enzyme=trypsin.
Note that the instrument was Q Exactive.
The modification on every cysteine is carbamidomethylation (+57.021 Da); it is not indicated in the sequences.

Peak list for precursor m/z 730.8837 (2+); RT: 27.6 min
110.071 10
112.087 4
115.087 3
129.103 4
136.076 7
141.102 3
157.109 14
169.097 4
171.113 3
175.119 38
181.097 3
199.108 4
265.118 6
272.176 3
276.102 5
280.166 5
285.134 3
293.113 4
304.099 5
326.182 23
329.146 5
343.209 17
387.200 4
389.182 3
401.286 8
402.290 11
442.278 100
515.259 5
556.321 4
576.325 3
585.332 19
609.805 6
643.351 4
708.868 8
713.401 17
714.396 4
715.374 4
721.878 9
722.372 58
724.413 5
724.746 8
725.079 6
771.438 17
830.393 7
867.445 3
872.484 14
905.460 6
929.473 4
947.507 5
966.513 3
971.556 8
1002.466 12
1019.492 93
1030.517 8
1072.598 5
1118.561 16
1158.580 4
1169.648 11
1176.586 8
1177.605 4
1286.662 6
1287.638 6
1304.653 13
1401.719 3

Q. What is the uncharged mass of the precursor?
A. 1459.753 Da, where the mass equals 2 times (m/z − 1.00728).

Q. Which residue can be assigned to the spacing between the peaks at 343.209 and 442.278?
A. The two peaks differ by 99.069; this matches valine (V), residue mass 99.068.

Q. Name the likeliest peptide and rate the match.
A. RQATVSFNDVPAR
Estimated confidence: high
Also possible: nothing close

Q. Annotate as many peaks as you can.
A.
ion	m/z
y(4)	442.278
b(9)	1019.492
prec-NH3²⁺	722.372
y(1)	175.119
y(3)-NH3	326.182
y(3)	343.209
b(10)	1118.561
y(1)-H2O	157.109
y(12)	1304.653
b(9)-NH3	1002.466
prec-H2O²⁺	721.878
b(12)	1286.662
y(12)-NH3	1287.638
int(NDV)	329.146
int(PA)	169.097
b(7)-NH3²⁺	387.200
imm R-NH3	112.087
b(5)	556.321
b(6)	643.351
int(PA-CO)	141.102

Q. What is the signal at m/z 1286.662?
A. The peak at m/z 1286.662 is assigned to b(12), which represents the first 12 residues (RQATVSFNDVPA), charge 1+.

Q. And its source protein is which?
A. Acyl-CoA dehydrogenase (FRAAL0379, Q0RTP3), residues 252 to 264.